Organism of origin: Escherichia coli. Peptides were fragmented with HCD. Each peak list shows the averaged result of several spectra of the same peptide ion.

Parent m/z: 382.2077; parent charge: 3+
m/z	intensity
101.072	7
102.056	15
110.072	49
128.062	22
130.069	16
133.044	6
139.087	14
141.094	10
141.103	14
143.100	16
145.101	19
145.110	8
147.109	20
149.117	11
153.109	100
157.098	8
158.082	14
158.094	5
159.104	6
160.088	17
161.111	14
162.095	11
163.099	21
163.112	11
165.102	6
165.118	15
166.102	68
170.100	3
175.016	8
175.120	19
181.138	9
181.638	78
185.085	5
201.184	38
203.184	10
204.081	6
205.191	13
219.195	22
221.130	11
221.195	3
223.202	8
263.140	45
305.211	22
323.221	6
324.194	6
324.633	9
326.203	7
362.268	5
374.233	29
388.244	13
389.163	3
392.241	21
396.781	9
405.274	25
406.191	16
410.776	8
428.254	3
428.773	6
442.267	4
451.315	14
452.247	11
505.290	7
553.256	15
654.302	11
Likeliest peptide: (itraq8)-SVTFC(cam)AR
How sure: highly likely, 90%
Other contenders: nothing close
Chemical formula: C42[13C]7H81N14[15N]O14S
Bonds covered: 5 of 6
Protein match: Phosphate acetyltransferase (pta, P0A9M8)
Position in protein: 256-262
Organism: Escherichia coli
Assignments: y1 +R 175.12, y3 +C(cam)A 406.19, y4 +F 553.26, y5 +T 654.30, b1 +(itraq8)-S 392.24, y1-NH3 158.09, y3-NH3 389.16, imm(C(cam)) 133.04, whole tag 305.21